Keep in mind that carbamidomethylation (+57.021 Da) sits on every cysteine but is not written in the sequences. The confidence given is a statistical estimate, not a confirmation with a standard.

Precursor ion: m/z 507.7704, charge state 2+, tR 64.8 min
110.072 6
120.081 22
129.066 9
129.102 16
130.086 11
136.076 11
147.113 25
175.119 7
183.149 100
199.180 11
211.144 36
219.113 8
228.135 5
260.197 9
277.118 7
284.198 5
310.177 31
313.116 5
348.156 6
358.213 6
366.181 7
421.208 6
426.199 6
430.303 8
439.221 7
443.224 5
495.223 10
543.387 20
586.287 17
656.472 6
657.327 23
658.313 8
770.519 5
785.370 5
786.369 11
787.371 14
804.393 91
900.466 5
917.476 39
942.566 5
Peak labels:
147.113,y1
310.177,y2
439.221,y3
586.287,y4
657.327,y5
804.393,y6
917.476,y7
211.144,b2
358.213,b3
129.102,y1-H2O
130.086,y1-NH3
421.208,y3-H2O
787.371,y6-NH3
183.149,a2
219.113,FA internal
277.118,FE internal
348.156,AFE internal
366.181,FAF internal
495.223,FAFE internal
120.081,imm(F)
136.076,imm(Y)
ID: PLFAFEYK (firm)
Precursor error: +4.0 ppm; Explained intensity: 78%; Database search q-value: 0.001; Precursor neutral mass: 1013.526 Da; Peptide ends: one end was not made by the enzyme

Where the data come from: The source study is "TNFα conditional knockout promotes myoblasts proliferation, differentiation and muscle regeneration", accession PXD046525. Organism: Mus musculus. The sample: material: primary myoblasts; genotype: floxed control (Tnf flox); time: 2 days differentiation; extract: nuclear protein fraction. Digest: trypsin. MS/MS on Orbitrap Exploris 480, fragmentation by HCD.